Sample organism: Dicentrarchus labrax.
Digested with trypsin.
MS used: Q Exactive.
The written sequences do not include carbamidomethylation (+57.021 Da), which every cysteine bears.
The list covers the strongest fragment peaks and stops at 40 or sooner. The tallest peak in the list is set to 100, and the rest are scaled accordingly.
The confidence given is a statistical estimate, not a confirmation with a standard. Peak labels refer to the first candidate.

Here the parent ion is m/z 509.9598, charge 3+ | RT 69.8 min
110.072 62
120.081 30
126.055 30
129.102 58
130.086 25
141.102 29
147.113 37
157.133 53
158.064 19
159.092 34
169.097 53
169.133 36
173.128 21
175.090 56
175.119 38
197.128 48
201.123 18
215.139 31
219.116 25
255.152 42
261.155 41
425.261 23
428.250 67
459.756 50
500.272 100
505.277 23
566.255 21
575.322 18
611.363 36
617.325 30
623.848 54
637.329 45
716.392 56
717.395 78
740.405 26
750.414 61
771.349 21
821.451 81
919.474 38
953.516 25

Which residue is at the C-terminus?
Arginine (R)

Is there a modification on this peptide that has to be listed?
The answer is no.

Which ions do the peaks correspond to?
- 110.072: immonium H
- 623.848: y11 2+
- 157.133: a2
- 175.119: y1
- 611.363: y5
- 740.405: y6
- 953.516: y8
- 425.261: y3
- 505.277: internal PPPVN
- 575.322: y10 2+

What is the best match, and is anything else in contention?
{"ALPPPVNVESVHLR": "high, 98%"}

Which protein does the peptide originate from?
Coatomer subunit delta (arcn1b, A0A8C4DWD4), residues 286 to 299.

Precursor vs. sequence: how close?
The deviation from the calculated m/z of 509.9596 is +0.4 ppm.